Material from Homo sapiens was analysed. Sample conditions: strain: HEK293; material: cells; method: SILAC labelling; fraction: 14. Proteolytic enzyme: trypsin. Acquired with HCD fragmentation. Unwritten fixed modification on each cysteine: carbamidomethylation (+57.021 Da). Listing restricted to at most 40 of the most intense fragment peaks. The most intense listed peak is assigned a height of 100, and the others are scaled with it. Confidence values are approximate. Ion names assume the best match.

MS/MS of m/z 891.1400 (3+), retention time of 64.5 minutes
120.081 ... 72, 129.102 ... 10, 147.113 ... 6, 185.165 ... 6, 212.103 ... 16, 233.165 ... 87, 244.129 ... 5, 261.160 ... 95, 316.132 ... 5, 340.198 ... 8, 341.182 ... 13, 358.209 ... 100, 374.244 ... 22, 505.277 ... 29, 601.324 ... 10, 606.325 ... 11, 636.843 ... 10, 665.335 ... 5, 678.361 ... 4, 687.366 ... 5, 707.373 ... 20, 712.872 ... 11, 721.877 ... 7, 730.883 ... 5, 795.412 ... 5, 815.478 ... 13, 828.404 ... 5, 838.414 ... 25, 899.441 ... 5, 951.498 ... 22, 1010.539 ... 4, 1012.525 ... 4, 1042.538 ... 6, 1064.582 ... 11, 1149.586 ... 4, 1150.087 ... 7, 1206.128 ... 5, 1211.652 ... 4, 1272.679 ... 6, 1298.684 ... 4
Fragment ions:
m/z 147.113: y1
m/z 358.209: y3
m/z 505.277: y4
m/z 606.325: y5
m/z 707.373: y6
m/z 838.414: y7
m/z 951.498: y8
m/z 1064.582: y9
m/z 1211.652: y10
m/z 1298.684: y11
m/z 1042.538: y19 2+
m/z 1149.586: y21 2+
m/z 261.160: b2
m/z 374.244: b3
m/z 815.478: b7
m/z 601.324: b11 2+
m/z 1272.679: b12
m/z 636.843: b12 2+
m/z 687.366: b13 2+
m/z 730.883: b14 2+
m/z 1206.128: b22 2+
m/z 129.102: y1-H2O
m/z 244.129: y2-NH3
m/z 340.198: y3-H2O
m/z 341.182: y3-NH3
m/z 1010.539: y19-CH4SO 2+
m/z 678.361: b13-H2O 2+
m/z 721.877: b14-H2O 2+
m/z 795.412: b15-H2O 2+
m/z 233.165: a2
m/z 212.103: internal PN
m/z 316.132: internal PAM(+15.99)
m/z 120.081: Imm-F
m/z 1150.087: y21 2+ M+1
Best candidate: LFIVDARPAM(+15.99)AATSFILMTTFPNK
Posterior probability: 99%
Not ruled out: nothing close
Modifications: oxidation on M10
Formula: C123H195N29O33S2
Calculated mass: 2670.3914 Da
Precursor mass error: +2.6 ppm
Matched intensity: 95%
Bond coverage: 17 of 23
Organism: Homo sapiens
Residues the ladder does not order: L1-F2, V4-D5, A6-R7, P8-A11